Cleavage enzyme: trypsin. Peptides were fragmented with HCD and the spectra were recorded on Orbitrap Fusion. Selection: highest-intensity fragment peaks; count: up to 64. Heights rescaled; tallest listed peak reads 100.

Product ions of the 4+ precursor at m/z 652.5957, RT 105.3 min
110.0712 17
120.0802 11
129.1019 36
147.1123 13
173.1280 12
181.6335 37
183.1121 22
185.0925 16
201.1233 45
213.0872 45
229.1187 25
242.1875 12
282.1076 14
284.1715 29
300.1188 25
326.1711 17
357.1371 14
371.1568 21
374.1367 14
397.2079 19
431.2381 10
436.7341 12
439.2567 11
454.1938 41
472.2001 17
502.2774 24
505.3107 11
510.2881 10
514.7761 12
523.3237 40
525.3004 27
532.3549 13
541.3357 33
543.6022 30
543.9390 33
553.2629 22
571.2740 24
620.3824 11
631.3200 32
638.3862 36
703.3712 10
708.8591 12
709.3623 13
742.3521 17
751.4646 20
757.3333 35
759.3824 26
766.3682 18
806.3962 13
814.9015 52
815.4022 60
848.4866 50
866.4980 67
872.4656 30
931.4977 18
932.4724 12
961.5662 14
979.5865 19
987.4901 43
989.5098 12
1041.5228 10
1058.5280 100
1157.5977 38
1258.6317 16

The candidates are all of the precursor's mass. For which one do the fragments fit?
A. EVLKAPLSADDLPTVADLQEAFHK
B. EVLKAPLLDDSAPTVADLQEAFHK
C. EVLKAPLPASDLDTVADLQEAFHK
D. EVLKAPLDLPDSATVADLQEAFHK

EVLKAPLDLPDSATVADLQEAFHK (D).

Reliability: confident
Annotation:
110.0712	immonium H
120.0802	immonium F
129.1019	y1-18
147.1123	y1
185.0925	internal-PD-28
201.1233	a2
213.0872	internal-PD
229.1187	b2
242.1875	internal-LK
282.1076	internal-PDS-18
284.1715	y2
300.1188	internal-PDS
326.1711	internal-PLD
371.1568	internal-PDSA
397.2079	internal-APLD
431.2381	y3
436.7341	y7(2+)
439.2567	internal-PLDL
472.2001	internal-PDSAT
502.2774	y4
523.3237	b5-18
541.3357	b5
543.6022	y15(3+)
543.9390	y15(3+)+i
571.2740	internal-PDSATV
620.3824	b6-18
631.3200	y5
638.3862	b6
708.8591	y13(2+)
709.3623	y13(2+)+i
742.3521	y6-17
751.4646	b7
759.3824	y6
766.3682	y14(2+)
806.3962	y15-17(2+)
814.9015	y15(2+)
815.4022	y15(2+)+i
848.4866	b8-18
866.4980	b8
872.4656	y7
961.5662	b9-18
979.5865	b9
987.4901	y8
1058.5280	y9
1157.5977	y10
1258.6317	y11